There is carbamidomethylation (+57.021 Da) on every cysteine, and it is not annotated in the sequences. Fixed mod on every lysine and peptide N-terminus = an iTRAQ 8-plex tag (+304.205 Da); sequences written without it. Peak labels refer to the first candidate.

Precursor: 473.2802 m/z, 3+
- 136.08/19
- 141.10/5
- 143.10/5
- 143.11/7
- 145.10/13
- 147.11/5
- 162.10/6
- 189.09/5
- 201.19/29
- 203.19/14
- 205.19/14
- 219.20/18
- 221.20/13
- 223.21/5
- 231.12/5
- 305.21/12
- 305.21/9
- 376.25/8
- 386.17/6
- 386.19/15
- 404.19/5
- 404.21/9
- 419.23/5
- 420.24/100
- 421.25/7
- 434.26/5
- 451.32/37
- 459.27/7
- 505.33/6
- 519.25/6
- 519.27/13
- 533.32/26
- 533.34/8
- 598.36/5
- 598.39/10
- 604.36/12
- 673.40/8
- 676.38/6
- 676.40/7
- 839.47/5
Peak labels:
- 305.21: whole tag
- 420.24: b1
- 451.32: y1
- 505.33: a2
- 533.32: b2
- 598.39: y2
- 604.36: b3
Best hit: DIASEFK 90%
Modifications: only the fixed ones
Intensity explained: 40%
Measured neutral mass: 1416.819 Da
Residues the ladder does not order: S4-E5

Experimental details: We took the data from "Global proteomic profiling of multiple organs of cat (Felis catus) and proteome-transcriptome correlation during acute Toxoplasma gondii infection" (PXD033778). The sample material stems from Felis catus. The sample: time: 7 days post-infection. enzyme=trypsin. Instrument = TripleTOF 5600.